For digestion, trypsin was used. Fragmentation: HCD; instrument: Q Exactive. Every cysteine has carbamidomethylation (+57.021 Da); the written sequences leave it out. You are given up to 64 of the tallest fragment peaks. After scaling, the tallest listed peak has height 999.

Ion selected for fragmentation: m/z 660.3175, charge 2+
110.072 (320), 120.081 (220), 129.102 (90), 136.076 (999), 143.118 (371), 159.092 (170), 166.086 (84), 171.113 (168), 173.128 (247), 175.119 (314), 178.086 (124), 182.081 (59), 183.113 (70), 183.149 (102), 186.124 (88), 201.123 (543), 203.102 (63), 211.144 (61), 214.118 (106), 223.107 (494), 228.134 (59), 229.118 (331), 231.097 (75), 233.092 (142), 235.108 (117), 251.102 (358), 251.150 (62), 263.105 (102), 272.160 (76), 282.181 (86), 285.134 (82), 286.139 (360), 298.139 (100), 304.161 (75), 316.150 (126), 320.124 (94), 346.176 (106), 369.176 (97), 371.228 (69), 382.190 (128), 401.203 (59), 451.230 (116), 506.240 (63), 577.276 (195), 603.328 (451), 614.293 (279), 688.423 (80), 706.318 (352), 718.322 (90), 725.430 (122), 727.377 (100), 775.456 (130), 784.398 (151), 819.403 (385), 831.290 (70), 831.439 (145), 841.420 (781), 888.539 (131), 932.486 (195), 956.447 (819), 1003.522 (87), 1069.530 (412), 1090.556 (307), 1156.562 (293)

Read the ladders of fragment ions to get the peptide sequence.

A precursor at m/z 660.3175 with charge 2+ means a neutral mass of 1318.620 Da.

y ladder as read from the C-terminus, with water plus a proton (19.018) as the base:
y1 175.119: +156.101 = R
y2 304.161: +129.042 = E
y3 451.230: +147.069 = F
y4 614.293: +163.063 = Y
y5 727.377: +113.084 = L/I
y6 784.398: +57.021 = G
y7 841.420: +57.022 = G
y8 956.447: +115.027 = D
y9 1069.530: +113.083 = L/I
y10 1156.562: +87.032 = S
Gap between the last y ion and the whole peptide (MH+): 163.07 = Y

Peptide match YSLDGGLYFER; calc. mass 1318.619 Da. The steps do not tell L from I, so the letters chosen there are not shown by the ladders.

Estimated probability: 0.99
Labelled peaks:
- 120.081: imm. F
- 136.076: imm. Y
- 143.118: internal-GL-CO
- 171.113: internal-GL
- 173.128: internal-SL-CO
- 175.119: y1
- 183.113: internal-SL-H2O
- 201.123: internal-SL
- 223.107: a2
- 228.134: internal-GGL
- 229.118: internal-LD
- 233.092: b2-H2O
- 251.102: b2
- 286.139: internal-LDG
- 298.139: internal-SLD-H2O
- 304.161: y2
- 316.150: internal-SLD
- 346.176: b3-H2O
- 451.230: y3
- 614.293: y4
- 727.377: y5
- 784.398: y6
- 841.420: y7
- 956.447: y8
- 1069.530: y9
- 1156.562: y10